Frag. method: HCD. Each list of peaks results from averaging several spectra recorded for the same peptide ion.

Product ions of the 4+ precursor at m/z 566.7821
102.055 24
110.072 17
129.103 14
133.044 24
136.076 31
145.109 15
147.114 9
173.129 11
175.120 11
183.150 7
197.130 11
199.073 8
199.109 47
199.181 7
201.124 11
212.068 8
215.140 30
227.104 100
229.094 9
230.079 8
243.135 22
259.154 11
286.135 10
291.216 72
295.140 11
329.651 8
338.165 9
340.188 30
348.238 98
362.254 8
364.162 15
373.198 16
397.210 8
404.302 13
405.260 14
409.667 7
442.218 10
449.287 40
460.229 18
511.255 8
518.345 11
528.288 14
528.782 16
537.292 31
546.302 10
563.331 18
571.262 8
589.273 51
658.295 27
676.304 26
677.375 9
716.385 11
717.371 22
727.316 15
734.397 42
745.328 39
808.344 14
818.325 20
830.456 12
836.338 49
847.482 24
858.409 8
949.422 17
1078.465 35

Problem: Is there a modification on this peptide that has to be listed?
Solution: Yes; an iTRAQ 4-plex tag on the N-terminus, carbamidomethylation on C6 and an iTRAQ 4-plex tag on K18.

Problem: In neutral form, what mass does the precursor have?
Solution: Subtract 1.00728 from the m/z and multiply the result by 4: 2263.099 Da.

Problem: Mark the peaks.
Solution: 291.22 is y1+, 348.24 is y2+, 449.29 is y3+, 563.33 is y4+, 677.38 is y5+, 734.40 is y6+, 847.48 is y7+, 537.29 is y9++, 259.15 is b1+, 373.20 is b2+, 460.23 is b3+, 589.27 is b4+, 676.30 is b5+, 836.34 is b6+, 949.42 is b7+, 1078.47 is b8+, 546.30 is y4-NH3+, 716.39 is y6-H2O+, 717.37 is y6-NH3+, 830.46 is y7-NH3+, 528.29 is y9-H2O++, 528.78 is y9-NH3++, 442.22 is b3-H2O+, 571.26 is b4-H2O+, 658.30 is b5-H2O+, 818.33 is b6-H2O+, 808.34 is a6+, 199.11 is int(PE-CO), 215.14 is int(IE-CO), 227.10 is int(PE), 229.09 is int(NN), 243.14 is int(IE), 340.19 is int(ELP), 397.21 is int(PEIG), 511.26 is int(PEIGN), 102.06 is imm(E), 133.04 is imm(C(cam)), 145.11 is cleaved tag

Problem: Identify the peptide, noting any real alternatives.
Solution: [iTRAQ4plex]-NNSESC[Carbamidomethyl]IELPEIGNNTGK[iTRAQ4plex] (99%)